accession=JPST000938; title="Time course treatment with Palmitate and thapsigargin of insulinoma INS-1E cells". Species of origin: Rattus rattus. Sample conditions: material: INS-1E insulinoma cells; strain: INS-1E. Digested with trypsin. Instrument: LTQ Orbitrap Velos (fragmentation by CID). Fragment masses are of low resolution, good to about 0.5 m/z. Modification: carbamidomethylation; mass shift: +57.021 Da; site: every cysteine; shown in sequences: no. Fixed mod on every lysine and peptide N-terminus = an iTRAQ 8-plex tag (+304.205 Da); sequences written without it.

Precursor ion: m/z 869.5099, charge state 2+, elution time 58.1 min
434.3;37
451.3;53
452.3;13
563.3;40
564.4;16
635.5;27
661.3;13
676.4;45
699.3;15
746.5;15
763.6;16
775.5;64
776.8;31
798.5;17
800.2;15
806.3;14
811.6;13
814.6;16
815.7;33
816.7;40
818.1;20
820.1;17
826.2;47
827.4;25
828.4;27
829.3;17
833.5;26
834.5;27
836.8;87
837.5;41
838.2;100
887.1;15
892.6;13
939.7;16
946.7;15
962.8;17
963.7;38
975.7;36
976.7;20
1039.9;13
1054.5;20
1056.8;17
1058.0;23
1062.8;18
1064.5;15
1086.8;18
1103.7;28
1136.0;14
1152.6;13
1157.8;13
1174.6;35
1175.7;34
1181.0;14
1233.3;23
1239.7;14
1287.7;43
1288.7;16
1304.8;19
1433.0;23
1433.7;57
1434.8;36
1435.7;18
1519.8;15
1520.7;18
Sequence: EELVAEQALK
How sure: 50%
Other contenders: EELVAEQAIK (prob. 50%)
Interpreted peaks for the first candidate:
| m/z | ion |
|---|---|
| 434.3 | b(1) |
| 451.3 | y(1) |
| 452.3 | y(1) 13C |
| 563.3 | b(2) |
| 564.4 | y(2) |
| 635.5 | y(3) |
| 676.4 | b(3) |
| 746.5 | y(4)-NH3 |
| 763.6 | y(4) |
| 775.5 | b(4) |
| 892.6 | y(5) |
| 963.7 | y(6) |
| 975.7 | b(6) |
| 976.7 | b(6) 13C |
| 1062.8 | y(7) |
| 1103.7 | b(7) |
| 1174.6 | b(8) |
| 1175.7 | y(8) |
| 1287.7 | b(9) |
| 1288.7 | b(9) 13C |
| 1304.8 | y(9) |